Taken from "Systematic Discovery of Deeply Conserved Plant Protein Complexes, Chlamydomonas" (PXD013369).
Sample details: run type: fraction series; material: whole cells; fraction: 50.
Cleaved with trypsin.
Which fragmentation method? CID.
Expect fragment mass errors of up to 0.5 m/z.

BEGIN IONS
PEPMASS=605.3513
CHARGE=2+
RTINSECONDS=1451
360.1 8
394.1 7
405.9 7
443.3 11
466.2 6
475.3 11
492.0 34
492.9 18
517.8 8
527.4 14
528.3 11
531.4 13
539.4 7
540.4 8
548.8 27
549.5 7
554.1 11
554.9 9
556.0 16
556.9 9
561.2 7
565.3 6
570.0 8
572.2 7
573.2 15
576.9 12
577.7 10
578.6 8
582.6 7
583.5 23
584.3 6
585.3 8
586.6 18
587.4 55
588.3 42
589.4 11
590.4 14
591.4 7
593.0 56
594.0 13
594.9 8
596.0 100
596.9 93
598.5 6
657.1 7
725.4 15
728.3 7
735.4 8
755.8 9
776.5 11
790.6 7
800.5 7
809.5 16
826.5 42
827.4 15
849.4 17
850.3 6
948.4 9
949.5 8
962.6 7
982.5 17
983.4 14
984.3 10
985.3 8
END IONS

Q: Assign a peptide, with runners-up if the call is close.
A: INGVTHINLTK [almost certain, 99%]

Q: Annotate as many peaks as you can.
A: 475.3 = y4; 725.4 = y6; 826.5 = y7; 982.5 = y9; 492.0 = y9 2+; 548.8 = y10 2+; 735.4 = b7; 849.4 = b8; 962.6 = b9; 596.0 = prec-H2O 2+; 827.4 = y7 isotope; 850.3 = b8 isotope; 983.4 = y9 isotope

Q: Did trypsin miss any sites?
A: The peptide contains none.

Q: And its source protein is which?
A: Adenylosuccinate synthetase, chloroplastic (PURA, A8IW34), residues 353 to 363.